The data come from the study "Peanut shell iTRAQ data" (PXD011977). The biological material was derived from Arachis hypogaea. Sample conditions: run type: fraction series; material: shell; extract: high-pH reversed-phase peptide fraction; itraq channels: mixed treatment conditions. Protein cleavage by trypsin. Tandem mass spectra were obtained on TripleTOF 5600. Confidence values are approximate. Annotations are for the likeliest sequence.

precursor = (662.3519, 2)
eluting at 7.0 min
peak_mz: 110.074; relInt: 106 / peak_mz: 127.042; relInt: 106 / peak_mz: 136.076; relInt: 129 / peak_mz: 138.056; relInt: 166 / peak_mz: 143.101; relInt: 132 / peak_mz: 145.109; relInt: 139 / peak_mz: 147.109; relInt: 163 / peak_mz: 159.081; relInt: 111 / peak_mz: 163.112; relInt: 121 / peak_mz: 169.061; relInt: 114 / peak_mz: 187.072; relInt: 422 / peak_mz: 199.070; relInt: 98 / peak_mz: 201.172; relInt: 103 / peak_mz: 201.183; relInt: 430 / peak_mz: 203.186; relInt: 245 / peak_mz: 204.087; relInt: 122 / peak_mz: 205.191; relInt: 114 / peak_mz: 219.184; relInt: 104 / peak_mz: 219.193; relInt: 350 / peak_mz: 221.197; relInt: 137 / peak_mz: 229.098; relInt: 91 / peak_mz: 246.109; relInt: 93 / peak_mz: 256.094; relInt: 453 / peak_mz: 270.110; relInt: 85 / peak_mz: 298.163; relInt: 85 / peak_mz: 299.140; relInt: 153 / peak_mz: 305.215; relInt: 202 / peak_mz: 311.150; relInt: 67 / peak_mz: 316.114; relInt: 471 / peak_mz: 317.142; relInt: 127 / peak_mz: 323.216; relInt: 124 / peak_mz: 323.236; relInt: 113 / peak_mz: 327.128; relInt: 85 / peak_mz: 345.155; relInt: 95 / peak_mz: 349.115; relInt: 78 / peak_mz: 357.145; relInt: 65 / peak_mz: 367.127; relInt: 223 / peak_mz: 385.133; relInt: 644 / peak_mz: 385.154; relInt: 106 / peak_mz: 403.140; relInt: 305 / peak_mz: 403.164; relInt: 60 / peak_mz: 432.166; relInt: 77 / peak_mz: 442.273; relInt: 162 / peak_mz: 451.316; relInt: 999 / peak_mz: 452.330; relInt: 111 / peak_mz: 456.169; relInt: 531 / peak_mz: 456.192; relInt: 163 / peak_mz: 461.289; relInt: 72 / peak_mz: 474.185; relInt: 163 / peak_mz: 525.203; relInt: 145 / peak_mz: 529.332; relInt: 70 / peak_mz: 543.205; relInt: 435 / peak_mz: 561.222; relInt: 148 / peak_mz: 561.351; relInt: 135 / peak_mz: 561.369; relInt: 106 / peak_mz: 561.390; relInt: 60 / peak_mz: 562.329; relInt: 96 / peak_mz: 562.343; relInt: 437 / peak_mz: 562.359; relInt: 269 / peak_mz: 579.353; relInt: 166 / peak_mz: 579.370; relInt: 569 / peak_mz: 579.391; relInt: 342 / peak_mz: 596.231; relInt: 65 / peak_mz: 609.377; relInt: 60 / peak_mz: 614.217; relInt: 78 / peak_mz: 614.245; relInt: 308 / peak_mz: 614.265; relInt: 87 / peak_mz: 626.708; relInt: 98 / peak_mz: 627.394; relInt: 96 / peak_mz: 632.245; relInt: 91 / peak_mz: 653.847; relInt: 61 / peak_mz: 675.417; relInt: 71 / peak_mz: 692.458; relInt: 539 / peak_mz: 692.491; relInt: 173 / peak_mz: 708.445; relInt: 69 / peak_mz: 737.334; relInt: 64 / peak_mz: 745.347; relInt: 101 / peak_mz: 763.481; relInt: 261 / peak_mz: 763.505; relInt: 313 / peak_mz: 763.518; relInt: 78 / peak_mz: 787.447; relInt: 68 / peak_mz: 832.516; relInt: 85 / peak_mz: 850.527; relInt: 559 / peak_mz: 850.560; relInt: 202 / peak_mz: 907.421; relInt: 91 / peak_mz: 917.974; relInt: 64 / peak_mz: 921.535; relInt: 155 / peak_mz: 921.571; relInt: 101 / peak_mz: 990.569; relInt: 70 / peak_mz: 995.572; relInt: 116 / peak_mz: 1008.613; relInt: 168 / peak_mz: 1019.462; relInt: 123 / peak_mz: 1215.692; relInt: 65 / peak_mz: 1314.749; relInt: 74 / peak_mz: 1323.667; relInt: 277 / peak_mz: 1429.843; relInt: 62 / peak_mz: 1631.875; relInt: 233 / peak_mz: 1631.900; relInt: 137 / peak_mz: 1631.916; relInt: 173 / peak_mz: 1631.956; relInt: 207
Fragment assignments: 451.316: y1 +K(itraq8), 579.370: y2 +Q, 692.458: y3 +I, 763.505: y4 +A, 850.527: y5 +S, 921.571: y6 +A, 461.289: y6++, 1008.613: y7 +S, 187.072: b2 +(ac)-SG, 316.114: b3 +E, 403.140: b4 +S, 474.185: b5 +A, 561.222: b6 +S, 632.245: b7 +A, 745.347: b8 +I, 561.369: y2-H2O, 562.343: y2-NH3, 832.516: y5-H2O, 990.569: y7-H2O, 169.061: b2-H2O, 385.133: b4-H2O, 456.169: b5-H2O, 543.205: b6-H2O, 614.245: b7-H2O, 653.847: prec-NH3++, 246.109: SAS internal, 305.215: tag ion
Possible sequences:
1) (ac)-SGESASAIQK(itraq8)	99%
Molecular formula: C48[13C]7H94N15[15N]O21
Intensity explained: 45%
Bonds covered: 8 of 9
Observed mass: 1322.689 Da
Stretches of unproven order: S1-G2